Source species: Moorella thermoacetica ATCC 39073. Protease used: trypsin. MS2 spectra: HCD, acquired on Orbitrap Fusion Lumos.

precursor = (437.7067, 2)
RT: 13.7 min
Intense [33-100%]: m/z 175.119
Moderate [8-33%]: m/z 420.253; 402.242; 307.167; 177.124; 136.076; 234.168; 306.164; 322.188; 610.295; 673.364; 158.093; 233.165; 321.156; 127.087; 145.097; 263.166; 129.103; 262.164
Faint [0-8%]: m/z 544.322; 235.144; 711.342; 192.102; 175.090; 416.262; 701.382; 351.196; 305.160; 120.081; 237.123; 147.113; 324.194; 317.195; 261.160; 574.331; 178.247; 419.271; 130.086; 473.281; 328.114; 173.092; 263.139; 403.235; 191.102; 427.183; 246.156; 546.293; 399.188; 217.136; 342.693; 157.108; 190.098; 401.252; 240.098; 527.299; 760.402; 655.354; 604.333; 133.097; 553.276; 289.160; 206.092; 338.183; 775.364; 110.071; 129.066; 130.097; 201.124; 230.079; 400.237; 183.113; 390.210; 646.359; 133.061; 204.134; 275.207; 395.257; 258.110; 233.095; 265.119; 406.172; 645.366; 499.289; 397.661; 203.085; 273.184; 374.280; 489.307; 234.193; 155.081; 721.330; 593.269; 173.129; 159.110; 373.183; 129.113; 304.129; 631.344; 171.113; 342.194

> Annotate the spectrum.
ion	m/z
imm. R	129.113
imm. Y	136.076
y1-H2O	157.108
y1-NH3	158.093
y1	175.119
a2	237.123
b2	265.119
y2	289.160
b3-H2O	304.129
y3-NH3	373.183
y3	390.210
y4	553.276
y5-NH3	593.269
y5	610.295
y6	711.342

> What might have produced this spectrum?
YTGYTNR
Conf.: 0.99

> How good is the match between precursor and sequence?
The mass error is +0.9 ppm, as the calculated m/z is 437.7063.

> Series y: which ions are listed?
y1, y2, y3, y4, y5 and y6.

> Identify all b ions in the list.
b2.